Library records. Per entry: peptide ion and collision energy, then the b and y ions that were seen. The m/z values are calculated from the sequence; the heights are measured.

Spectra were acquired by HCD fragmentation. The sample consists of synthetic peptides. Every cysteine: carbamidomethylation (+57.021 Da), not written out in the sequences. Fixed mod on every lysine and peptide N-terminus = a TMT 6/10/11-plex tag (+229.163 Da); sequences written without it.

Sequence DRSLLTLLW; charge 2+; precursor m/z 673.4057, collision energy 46
205.097=100 y1
318.181=20 y2
345.197=37 b1
351.211=26 b4(2+)
407.753=59 b5(2+)
458.277=80 b6(2+)
501.298=33 b2
588.330=19 b3
701.414=39 b4
814.498=56 b5
845.513=9 y7
915.546=63 b6
1001.614=63 y8
1028.630=20 b7

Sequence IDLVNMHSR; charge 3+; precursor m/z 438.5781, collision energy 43
175.119=10 y1
200.109=3 y3(2+)
262.151=12 y2
343.254=10 b1
399.210=11 y3
458.281=100 b2
530.250=5 y4
571.365=19 b3
644.293=7 y5
670.434=3 b4
784.477=2 b5

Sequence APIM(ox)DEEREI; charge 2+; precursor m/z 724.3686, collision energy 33
132.102=1 y1
261.145=2 y2
301.207=100 b1
398.260=3 b2
417.246=18 y3
511.344=12 b3
546.288=36 y4
574.269=10 y9(2+)
594.300=15 b8(2+)
658.380=7 b4
658.821=14 b9(2+)
675.331=55 y5
773.406=21 b5
790.358=4 y6
902.449=14 b6
937.393=3 y7
1031.492=7 b7
1050.477=1 y8
1147.530=30 y9

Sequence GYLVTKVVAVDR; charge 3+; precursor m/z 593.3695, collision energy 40
175.119=100 y1
287.192=15 b1
290.146=5 y2
389.214=4 y3
450.255=26 b2
460.251=11 y4
508.327=3 y7(2+)
558.851=7 y8(2+)
559.320=12 y5
560.860=40 b6(2+)
563.339=35 b3
608.385=8 y9(2+)
610.394=32 b7(2+)
658.388=9 y6
659.929=25 b8(2+)
662.407=20 b4
664.927=7 y10(2+)
695.447=20 b9(2+)
744.981=3 b10(2+)
746.458=6 y11(2+)
763.455=10 b5
802.495=22 b11(2+)
1015.646=3 y7
1116.694=8 y8
1215.762=5 y9
1328.846=2 y10

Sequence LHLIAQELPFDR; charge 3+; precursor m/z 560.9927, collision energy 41
175.119=28 y1
240.660=19 b2(2+)
267.637=4 y4(2+)
290.146=3 y2
297.202=15 b3(2+)
343.254=28 b1
353.744=7 b4(2+)
389.263=6 b5(2+)
437.214=5 y3
480.313=100 b2
534.267=33 y4
593.397=39 b3
647.351=15 y5
706.481=9 b4
776.394=10 y6
777.518=6 b5
904.452=5 y7
975.489=14 y8
1088.573=2 y9

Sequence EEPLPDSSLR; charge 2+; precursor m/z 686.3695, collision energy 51
175.119=100 y1
288.203=11 y2
359.213=87 b1
375.235=6 y3
462.267=54 y4
488.255=73 b2
577.294=2 y5
585.308=36 b3
674.347=5 y6
698.392=14 b4
884.484=4 y8
910.472=2 b6

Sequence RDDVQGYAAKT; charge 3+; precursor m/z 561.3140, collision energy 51
120.066=2 y1
193.639=6 b1(2+)
251.153=23 b2(2+)
308.666=100 b3(2+)
358.200=4 b4(2+)
386.271=13 b1
422.230=12 b5(2+)
450.740=13 b6(2+)
477.323=15 y2
484.274=13 y7(2+)
501.298=5 b2
532.272=4 b7(2+)
548.361=12 y3
567.791=2 b8(2+)
616.325=23 b3
619.398=10 y4
715.394=6 b4
782.461=1 y5
839.482=1 y6
843.452=2 b5
900.474=6 b6
1063.537=2 b7